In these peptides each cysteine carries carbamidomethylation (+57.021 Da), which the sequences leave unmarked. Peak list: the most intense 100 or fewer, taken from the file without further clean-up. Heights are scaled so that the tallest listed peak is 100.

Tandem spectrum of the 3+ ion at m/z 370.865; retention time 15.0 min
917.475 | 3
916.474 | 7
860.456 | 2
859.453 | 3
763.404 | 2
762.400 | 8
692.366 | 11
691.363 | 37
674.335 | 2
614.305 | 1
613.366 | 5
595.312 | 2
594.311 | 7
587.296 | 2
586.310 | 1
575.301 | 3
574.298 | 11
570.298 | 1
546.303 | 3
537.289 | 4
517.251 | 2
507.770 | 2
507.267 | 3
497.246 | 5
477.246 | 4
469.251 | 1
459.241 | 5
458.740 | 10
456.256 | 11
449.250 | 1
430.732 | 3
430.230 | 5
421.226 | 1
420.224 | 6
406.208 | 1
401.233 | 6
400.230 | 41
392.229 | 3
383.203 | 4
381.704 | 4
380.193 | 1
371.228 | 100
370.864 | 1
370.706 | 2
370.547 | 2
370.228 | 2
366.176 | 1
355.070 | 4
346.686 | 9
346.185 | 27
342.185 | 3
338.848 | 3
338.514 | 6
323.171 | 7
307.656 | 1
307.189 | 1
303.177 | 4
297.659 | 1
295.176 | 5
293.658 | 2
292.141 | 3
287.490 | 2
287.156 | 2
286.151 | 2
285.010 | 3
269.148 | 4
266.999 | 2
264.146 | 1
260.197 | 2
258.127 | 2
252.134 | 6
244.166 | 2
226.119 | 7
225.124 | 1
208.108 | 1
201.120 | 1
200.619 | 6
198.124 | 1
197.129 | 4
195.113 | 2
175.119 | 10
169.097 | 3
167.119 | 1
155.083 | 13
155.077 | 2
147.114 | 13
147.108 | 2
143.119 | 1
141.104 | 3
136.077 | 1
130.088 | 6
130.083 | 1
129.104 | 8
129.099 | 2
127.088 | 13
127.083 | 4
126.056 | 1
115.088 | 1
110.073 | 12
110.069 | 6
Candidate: PPGPAPGHPQR
Confidence: very high
Could also be: none
Modifications: none | Formula: C49H75N17O13 | Calculated monoisotopic mass: 1109.5730 Da | Share of listed intensity explained: 61% | Cleavages seen: 10 of 10 | Precursor neutral mass: 1109.573 Da
Explained peaks: {"110.073": "imm H", "127.088": "internal-PG-CO", "141.104": "internal-PA-CO", "155.083": "internal-PG", "167.119": "a2", "169.097": "internal-PA", "175.119": "y1", "195.113": "b2", "198.124": "internal-PQ-CO", "200.619": "y3²⁺", "201.120": "y3²⁺ isotope", "226.119": "internal-PQ", "252.134": "b3", "269.148": "y4²⁺", "286.151": "y2-NH3", "287.156": "y8³⁺", "287.490": "y8³⁺ isotope", "292.141": "internal-PGH", "297.659": "y5²⁺", "303.177": "y2", "323.171": "internal-PGPA", "338.514": "y10³⁺", "338.848": "y10³⁺ isotope", "346.185": "y6²⁺", "346.686": "y6²⁺ isotope", "370.864": "parent³⁺", "381.704": "y7²⁺", "383.203": "y3-NH3", "392.229": "a5", "400.230": "y3", "401.233": "y3 isotope", "420.224": "b5", "421.226": "b5 isotope", "430.230": "y8²⁺", "430.732": "y8²⁺ isotope", "458.740": "y9²⁺", "459.241": "y9²⁺ isotope", "477.246": "internal-PGPAPG", "507.267": "y10²⁺", "507.770": "y10²⁺ isotope", "517.251": "internal-PGHPQ", "537.289": "y4", "546.303": "a7", "574.298": "b7", "575.301": "b7 isotope", "594.311": "y5", "595.312": "y5 isotope", "674.335": "y6-NH3", "691.363": "y6", "692.366": "y6 isotope", "762.400": "y7", "763.404": "y7 isotope", "859.453": "y8", "860.456": "y8 isotope", "916.474": "y9", "917.475": "y9 isotope"}

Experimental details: The specimen is from Homo sapiens. Sample details: clinical group: histologically normal; time: adult; material: lung; extract: SDS-PAGE gel protein fractionation; method: gel fractionation, LTQ Orbitrap Elite; fraction: 12. Spectra were acquired by HCD fragmentation.